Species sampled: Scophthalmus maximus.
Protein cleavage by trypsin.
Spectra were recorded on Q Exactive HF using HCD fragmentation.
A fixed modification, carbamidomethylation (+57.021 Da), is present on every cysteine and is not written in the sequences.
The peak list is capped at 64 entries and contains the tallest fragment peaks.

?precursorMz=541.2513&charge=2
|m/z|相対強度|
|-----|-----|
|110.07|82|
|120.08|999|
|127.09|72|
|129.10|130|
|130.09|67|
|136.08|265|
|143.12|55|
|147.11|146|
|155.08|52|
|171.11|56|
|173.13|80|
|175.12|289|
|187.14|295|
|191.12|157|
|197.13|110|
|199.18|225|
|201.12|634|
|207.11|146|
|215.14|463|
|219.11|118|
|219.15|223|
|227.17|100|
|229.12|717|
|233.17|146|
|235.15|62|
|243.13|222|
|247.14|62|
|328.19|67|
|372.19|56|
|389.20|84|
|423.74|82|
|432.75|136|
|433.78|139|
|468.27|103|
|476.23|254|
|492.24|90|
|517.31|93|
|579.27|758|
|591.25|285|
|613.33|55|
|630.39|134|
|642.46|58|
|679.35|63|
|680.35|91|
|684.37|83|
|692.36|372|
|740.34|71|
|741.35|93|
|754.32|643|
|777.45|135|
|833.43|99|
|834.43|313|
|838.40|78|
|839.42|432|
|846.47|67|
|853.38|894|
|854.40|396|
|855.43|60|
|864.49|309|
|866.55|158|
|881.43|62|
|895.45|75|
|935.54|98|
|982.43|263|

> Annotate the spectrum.
136.08: immonium Y, 175.12: y1, 201.12: a2, 229.12: b2, 328.19: b3, 476.23: y3, 591.25: y4, 754.32: y5, 853.38: y6, 982.43: y7

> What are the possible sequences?
VEVYDWDR - confident
Probable second peptide in the scan: ELFISETSR [z=2] - 243.13: b2, 492.24: y4, 579.27: y5, 692.36: y6, 839.42: y7